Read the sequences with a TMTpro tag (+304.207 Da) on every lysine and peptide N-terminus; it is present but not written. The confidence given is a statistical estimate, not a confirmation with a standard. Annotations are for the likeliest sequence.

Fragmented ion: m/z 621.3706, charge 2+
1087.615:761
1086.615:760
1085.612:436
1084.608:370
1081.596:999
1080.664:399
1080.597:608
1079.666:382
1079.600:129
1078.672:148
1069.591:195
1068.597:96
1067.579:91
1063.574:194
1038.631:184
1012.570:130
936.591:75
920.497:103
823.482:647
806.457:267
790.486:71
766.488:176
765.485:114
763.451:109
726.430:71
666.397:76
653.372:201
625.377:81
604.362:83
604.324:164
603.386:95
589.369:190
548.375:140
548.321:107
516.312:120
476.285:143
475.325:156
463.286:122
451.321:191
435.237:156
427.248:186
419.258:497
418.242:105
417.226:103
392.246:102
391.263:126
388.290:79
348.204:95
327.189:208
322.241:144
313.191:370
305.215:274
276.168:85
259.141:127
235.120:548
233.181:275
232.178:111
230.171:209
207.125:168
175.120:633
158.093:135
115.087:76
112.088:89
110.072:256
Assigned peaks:
  175.120 y1 +R
  276.168 y2 +T
  476.285 y4 +SL
  589.369 y5 +L
  726.430 y6 +H
  823.482 y7 +P
  419.258 b1 +N
  516.312 b2 +P
  653.372 b3 +H
  427.248 b5^2 +LS
  158.093 y1-17
  259.141 y2-17
  806.457 y7-17
  418.242 b5-18^2
  391.263 a1
  625.377 a3
  348.204 internal PHL
  435.237 internal PHLS
  548.321 internal PHLSL
  110.072 imm. H
  112.088 imm. R-17
  305.215 cleaved tag
Putative IDs:
1. NPHLSLTR, firm, 99%
Modifications: only the fixed ones | Calculated mass: 1240.7213 Da | Error: +4.3 ppm | Cleavages seen: 7 of 7

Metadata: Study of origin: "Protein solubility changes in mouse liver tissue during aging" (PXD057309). In terms of species, the sample is from Mus musculus. Enzyme used for proteolysis: trypsin. For these measurements the instrument was Orbitrap Exploris 480 and fragmentation was done by HCD.